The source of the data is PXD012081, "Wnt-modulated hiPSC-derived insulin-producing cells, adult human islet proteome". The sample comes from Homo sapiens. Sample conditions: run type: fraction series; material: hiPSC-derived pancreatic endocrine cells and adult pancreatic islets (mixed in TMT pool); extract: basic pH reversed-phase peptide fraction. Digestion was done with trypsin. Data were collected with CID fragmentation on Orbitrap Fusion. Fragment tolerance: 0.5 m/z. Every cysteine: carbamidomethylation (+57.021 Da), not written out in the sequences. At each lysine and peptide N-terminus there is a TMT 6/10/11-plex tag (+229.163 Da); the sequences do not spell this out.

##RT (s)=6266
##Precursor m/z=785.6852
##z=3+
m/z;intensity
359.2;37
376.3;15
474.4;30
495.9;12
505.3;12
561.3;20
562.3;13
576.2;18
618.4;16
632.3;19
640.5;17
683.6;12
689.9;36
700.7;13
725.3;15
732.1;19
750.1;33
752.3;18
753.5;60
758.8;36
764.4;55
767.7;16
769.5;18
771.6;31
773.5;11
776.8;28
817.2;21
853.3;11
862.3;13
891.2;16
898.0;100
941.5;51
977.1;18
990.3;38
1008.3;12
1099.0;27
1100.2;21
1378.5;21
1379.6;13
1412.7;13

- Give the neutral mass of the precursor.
  Result 2354.034 Da; calc: (m/z − 1.00728) × 3.

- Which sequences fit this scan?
  CVECIVCEVCGQASDPSR [99%]

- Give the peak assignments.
  898.0 b13^2+, 941.5 b14^2+, 990.3 b6, 359.2 y3, 689.9 b9^2+, 474.4 y4, 817.2 y8, 1378.5 b9, 561.3 y5, 632.3 y6, 977.1 y9, 640.5 b8^2+, 891.2 b5, 618.4 b3, 1379.6 b9 M+1, 862.3 b12^2+, 683.6 y12^2+, 495.9 b6^2+, 853.3 b12-H2O^2+

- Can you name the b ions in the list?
  b3, b5, b6, b8, b9, b12, b13 and b14.